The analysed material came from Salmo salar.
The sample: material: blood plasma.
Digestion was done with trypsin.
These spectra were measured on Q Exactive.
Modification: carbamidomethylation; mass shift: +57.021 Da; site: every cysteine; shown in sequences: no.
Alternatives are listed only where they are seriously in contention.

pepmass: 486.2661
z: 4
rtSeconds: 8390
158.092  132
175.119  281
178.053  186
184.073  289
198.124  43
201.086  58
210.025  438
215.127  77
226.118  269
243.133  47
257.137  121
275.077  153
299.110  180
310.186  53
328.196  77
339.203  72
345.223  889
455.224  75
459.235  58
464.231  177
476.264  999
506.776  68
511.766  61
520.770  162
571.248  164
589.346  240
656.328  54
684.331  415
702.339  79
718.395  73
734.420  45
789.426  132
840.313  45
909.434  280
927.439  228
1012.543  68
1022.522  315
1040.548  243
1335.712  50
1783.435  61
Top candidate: ETDSRIPQLIAEIMGLR (99%)
Mods: none; Elemental formula: C83H144N24O27S; Protein match: Leucine-rich repeat-containing protein DDB_G0290503 isoform X1 (LOC106569441, A0ABM3CUI0); Species: Salmo salar; Precursor neutral mass: 1941.035 Da; Residues whose order the peaks leave open: E1-I6, P7-Q8, G15-L16
Ions assigned: 175.119 y1, 345.223 y3, 476.264 y4, 589.346 y5, 718.395 y6, 789.426 y7, 702.339 b6, 927.439 b8, 464.231 b8^2, 520.770 b9^2, 158.092 y1-NH3, 328.196 y3-NH3, 459.235 y4-NH3, 571.248 b5-H2O, 684.331 b6-H2O, 909.434 b8-H2O, 455.224 b8-H2O^2, 1022.522 b9-H2O, 511.766 b9-H2O^2, 198.124 internal PQ-CO, 201.086 internal AE, 226.118 internal PQ, 243.133 internal EI, 339.203 internal IPQ